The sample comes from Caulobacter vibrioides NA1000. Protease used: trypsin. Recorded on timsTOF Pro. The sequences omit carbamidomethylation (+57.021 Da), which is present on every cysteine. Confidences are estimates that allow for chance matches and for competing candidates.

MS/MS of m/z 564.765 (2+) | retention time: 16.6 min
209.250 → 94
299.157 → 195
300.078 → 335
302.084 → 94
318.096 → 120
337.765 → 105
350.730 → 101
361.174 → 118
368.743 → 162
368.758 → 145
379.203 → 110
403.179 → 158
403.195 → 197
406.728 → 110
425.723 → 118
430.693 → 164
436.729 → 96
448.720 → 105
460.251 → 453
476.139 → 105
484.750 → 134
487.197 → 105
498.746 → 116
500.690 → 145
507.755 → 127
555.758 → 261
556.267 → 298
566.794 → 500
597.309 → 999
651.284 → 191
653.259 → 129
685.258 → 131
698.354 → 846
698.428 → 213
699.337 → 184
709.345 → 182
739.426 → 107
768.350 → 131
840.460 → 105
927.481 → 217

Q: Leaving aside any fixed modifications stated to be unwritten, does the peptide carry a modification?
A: No modification to report.

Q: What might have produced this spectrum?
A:
* DSDITHVEGR (0.99)

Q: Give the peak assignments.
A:
299.16 y5++
300.08 b3-H2O
318.10 b3
460.25 y4
498.75 y9-NH3++
555.76 precursor-H2O++
597.31 y5
698.35 y6
768.35 b7

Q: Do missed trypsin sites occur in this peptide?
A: No missed cleavages.

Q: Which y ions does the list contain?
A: y4, y5 and y6.

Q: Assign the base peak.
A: The signal at m/z 597.309 corresponds to y5, namely the last 5 residues (HVEGR), charge 1+.

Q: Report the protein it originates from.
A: Ribosome-binding ATPase YchF (ychF, A0A0H3C709), residues 110 to 119.